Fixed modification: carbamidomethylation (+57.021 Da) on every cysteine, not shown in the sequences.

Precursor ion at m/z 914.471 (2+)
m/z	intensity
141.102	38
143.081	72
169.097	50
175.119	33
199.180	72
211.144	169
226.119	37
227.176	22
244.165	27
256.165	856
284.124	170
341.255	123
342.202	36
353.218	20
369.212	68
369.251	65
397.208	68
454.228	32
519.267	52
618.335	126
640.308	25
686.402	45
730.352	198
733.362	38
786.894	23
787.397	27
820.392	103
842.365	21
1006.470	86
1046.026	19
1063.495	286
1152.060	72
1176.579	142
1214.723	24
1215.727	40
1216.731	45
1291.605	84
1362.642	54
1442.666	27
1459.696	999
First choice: AALIPADIGWSDVGTWR
Probability correct: 99%
Calculated mass: 1826.9315 Da
Measured neutral mass: 1826.927 Da
Order not fixed by the main ion series: G14-W16
Fragment ions:
| m/z | ion |
|---|---|
| 141.102 | int PA-CO |
| 143.081 | b_2 |
| 169.097 | int PA |
| 175.119 | y_1 |
| 199.180 | int LI-CO |
| 211.144 | int IP |
| 227.176 | int LI |
| 256.165 | b_3 |
| 284.124 | int PAD |
| 341.255 | a_4 |
| 369.251 | b_4 |
| 397.208 | int IPAD |
| 454.228 | int PADIG |
| 519.267 | y_4 |
| 618.335 | y_5 |
| 640.308 | int PADIGW |
| 730.352 | y_13(2+) |
| 733.362 | y_6 |
| 786.894 | y_14(2+) |
| 787.397 | y_14(2+) 13C |
| 820.392 | y_7 |
| 1006.470 | y_8 |
| 1063.495 | y_9 |
| 1176.579 | y_10 |
| 1291.605 | y_11 |
| 1362.642 | y_12 |
| 1442.666 | y_13-NH3 |
| 1459.696 | y_13 |

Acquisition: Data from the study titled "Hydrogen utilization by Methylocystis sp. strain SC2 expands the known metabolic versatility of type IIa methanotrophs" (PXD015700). Biological source: Methylocystis hydrogenophila. Sample conditions: strain: SC2; material: cells. Cleaved with trypsin. Recorded on Q Exactive.